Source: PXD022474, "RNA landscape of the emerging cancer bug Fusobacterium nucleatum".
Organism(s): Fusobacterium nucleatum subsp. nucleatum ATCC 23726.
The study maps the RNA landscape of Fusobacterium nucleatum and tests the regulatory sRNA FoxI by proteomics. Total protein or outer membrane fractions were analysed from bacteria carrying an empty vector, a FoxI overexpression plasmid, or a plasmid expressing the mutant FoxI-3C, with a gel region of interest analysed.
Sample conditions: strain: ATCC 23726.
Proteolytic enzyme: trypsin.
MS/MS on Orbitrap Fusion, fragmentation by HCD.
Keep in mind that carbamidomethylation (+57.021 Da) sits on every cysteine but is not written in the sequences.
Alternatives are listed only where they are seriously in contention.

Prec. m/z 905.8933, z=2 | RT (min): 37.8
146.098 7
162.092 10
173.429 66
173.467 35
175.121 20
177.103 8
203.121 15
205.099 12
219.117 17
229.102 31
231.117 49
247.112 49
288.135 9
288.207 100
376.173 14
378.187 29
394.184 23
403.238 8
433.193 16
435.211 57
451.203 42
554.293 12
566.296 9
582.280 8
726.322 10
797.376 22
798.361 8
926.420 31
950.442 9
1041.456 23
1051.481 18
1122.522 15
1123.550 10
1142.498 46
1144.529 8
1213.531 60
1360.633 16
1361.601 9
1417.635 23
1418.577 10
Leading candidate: [+42.0106]-FGFGFATDEACYDIR - 85%
Molecular formula: C82H111N19O26S | Theoretical neutral mass: 1809.7668 Da | Error: +2.9 ppm | Matched intensity: 59% | Cleavages seen: 13 of 14 | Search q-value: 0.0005 | Protein match: N-acetyl sugar amidotransferase (HMPREF0397_1941, D5RFF6) | Residues: 291-305 | Observed mass: 1809.772 Da
Fragment ions: 162.092 = a1, 175.121 = y1, 177.103 = int GF-28, 205.099 = int GF, 219.117 = a2, 229.102 = b2-18, 247.112 = b2, 288.207 = y2, 376.173 = b3-18, 394.184 = b3, 403.238 = y3, 433.193 = b4-18, 451.203 = b4, 566.296 = y4, 726.322 = y5, 797.376 = y6, 926.420 = y7, 1041.456 = y8, 1142.498 = y9, 1213.531 = y10, 1417.635 = y12